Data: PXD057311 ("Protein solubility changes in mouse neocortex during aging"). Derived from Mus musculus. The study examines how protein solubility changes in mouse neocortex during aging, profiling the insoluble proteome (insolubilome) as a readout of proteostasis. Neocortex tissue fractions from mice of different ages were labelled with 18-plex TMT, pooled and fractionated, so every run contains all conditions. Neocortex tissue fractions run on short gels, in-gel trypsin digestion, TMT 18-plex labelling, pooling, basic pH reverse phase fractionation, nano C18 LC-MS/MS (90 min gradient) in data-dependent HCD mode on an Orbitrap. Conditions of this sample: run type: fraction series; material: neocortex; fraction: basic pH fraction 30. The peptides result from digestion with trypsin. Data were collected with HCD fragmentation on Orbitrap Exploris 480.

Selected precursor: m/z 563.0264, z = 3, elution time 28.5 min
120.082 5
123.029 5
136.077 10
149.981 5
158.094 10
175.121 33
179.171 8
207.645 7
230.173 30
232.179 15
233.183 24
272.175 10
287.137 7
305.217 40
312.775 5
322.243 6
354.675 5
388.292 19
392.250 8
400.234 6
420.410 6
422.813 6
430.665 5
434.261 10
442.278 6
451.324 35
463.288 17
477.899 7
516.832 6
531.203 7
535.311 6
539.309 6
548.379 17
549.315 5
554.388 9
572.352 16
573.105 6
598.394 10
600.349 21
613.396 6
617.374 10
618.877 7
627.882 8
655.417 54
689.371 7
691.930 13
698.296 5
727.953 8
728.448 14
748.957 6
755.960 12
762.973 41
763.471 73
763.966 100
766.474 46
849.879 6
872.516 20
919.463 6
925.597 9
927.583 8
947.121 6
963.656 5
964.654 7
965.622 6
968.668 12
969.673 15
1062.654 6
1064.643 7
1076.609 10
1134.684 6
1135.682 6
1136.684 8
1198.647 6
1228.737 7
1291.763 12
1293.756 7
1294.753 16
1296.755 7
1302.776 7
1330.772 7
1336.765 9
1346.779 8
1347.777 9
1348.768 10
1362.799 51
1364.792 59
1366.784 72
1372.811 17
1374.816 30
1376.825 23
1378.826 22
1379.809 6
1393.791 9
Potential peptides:
- [TMTpro]-SAHK[TMTpro]GFK[TMTpro]: high, 90%
PTMs: a TMTpro tag on the N-terminus, a TMTpro tag on K4 and a TMTpro tag on K7
Theoretical neutral mass: 1686.0399 Da
Error: +10.4 ppm
Share of listed intensity explained: 16%
Cleavages seen: 6 of 6
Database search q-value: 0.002
Measured neutral mass: 1686.057 Da
Identified fragments:
120.08 → imm. F
305.22 → tag ion
392.25 → b(1)
451.32 → y(1)
463.29 → b(2)
516.83 → b(4)^2+
572.35 → a(3)
598.39 → y(2)
600.35 → b(3)
618.88 → b(6)^2+
655.42 → y(3)